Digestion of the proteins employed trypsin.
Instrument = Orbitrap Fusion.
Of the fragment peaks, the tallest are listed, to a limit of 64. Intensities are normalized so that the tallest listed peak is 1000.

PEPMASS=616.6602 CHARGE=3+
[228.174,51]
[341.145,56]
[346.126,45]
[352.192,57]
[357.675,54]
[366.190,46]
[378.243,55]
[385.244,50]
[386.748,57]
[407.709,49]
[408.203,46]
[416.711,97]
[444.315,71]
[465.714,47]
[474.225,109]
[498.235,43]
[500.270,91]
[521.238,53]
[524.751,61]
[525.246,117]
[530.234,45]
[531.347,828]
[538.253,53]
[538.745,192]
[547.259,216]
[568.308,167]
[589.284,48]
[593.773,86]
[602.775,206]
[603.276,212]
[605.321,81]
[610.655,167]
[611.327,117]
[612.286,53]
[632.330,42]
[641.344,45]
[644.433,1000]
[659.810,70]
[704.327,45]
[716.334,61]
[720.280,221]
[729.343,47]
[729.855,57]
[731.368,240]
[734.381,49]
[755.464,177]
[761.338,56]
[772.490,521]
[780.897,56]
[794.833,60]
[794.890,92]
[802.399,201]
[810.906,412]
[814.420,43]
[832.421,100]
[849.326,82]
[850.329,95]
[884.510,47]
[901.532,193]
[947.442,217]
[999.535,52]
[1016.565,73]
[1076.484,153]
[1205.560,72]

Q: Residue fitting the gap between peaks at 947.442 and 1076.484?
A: Between the peaks lies a gap of 129.042, matching glutamate (E), for which the residue mass is 129.043.

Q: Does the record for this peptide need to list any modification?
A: No, none.

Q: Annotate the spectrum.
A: 444.315 (y4) | 531.347 (y5 +S) | 644.433 (y6 +L) | 772.490 (y7 +Q) | 386.748 (y7^2+) | 901.532 (y8 +E) | 1016.565 (y9 +D) | 810.906 (y14^2+) | 568.308 (b5) | 731.368 (b6 +Y) | 366.190 (b6^2+) | 832.421 (b7 +T) | 416.711 (b7^2+) | 947.442 (b8 +D) | 474.225 (b8^2+) | 1076.484 (b9 +E) | 538.745 (b9^2+) | 602.775 (b10^2+ +Q) | 794.890 (b14^2+) | 755.464 (y7-17) | 884.510 (y8-17) | 999.535 (y9-17) | 500.270 (y9-17^2+) | 632.330 (y11-17^2+) | 802.399 (y14-17^2+) | 357.675 (b6-17^2+) | 407.709 (b7-18^2+) | 408.203 (b7-17^2+) | 465.714 (b8-17^2+) | 530.234 (b9-17^2+) | 593.773 (b10-18^2+) | 729.343 (b13-18^2+) | 610.655 (precursor-18^3+) | 341.145 (internal PNE) | 385.244 (internal LSAL) | 720.280 (internal PNEYTD) | 603.276 (b10^2+ isotope)

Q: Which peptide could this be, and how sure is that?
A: VKPNEYTDEQLSALIK (99%)

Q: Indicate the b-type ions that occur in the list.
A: b5, b6, b7, b8, b9, b10 and b14.

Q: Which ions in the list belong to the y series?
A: y4, y5, y6, y7, y8, y9 and y14.

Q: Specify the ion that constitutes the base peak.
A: Peak m/z 644.433 -> y6: the last 6 residues (LSALIK), charge 1+.